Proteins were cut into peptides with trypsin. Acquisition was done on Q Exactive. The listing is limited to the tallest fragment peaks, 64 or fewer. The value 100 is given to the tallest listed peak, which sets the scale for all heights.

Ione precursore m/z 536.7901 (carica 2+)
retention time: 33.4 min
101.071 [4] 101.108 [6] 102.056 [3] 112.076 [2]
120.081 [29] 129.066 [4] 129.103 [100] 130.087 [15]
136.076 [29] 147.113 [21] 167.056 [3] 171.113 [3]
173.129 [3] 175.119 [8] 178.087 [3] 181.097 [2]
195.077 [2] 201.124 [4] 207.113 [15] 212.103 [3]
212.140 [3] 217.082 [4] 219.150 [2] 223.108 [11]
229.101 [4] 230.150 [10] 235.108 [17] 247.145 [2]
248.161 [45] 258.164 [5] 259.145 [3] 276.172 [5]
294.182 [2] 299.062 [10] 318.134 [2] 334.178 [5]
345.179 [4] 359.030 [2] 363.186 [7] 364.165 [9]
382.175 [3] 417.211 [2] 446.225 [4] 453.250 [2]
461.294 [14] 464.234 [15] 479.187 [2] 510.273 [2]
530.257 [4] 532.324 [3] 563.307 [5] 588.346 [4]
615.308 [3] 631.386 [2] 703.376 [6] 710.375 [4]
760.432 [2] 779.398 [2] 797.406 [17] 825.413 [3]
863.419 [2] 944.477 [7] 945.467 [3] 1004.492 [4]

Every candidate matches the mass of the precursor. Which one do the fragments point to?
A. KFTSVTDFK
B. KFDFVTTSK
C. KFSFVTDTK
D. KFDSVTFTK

C fits best.

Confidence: 0.99
Peak identities:
ion	m/z
y1	147.113
y2	248.161
y3	363.186
y4	464.234
y5	563.307
y7	797.406
y8	944.477
b2	276.172
b4	510.273
b6	710.375
b7	825.413
y1-H2O	129.103
y1-NH3	130.087
y2-H2O	230.150
y3-H2O	345.179
y4-H2O	446.225
y7-H2O	779.398
b2-H2O	258.164
b2-NH3	259.145
a1	101.108
int SFV	334.178
int FSF-H2O	364.165
int FSF	382.175
imm F	120.081